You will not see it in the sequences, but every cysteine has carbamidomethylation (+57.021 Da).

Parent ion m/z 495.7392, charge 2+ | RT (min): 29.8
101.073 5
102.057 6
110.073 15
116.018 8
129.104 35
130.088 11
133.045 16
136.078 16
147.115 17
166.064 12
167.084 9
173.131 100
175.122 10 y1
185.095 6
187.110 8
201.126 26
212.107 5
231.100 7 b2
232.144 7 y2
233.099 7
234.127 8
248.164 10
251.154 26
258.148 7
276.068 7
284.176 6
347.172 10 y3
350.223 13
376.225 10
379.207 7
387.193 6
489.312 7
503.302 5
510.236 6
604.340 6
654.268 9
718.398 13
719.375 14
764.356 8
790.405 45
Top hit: TEWNLDGR (very likely, 90%)
Chemical formula: C42H63N13O15; Calculated monoisotopic mass: 989.4567 Da; Mass error: +7.3 ppm; Precursor neutral mass: 989.464 Da

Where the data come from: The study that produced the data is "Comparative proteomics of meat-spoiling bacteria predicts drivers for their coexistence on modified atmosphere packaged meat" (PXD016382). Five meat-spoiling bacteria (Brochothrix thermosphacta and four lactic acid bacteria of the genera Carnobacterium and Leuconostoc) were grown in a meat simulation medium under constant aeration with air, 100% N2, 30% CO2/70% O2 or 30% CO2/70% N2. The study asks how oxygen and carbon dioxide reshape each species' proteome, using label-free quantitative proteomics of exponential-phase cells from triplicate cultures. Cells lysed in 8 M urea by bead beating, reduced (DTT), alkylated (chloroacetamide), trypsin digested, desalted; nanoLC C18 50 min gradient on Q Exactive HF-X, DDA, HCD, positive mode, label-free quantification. Sample conditions: material: bacterial cells; medium: meat simulation medium; time: exponential growth phase. Digestion was done with trypsin. Instrument: Q Exactive HF-X, HCD.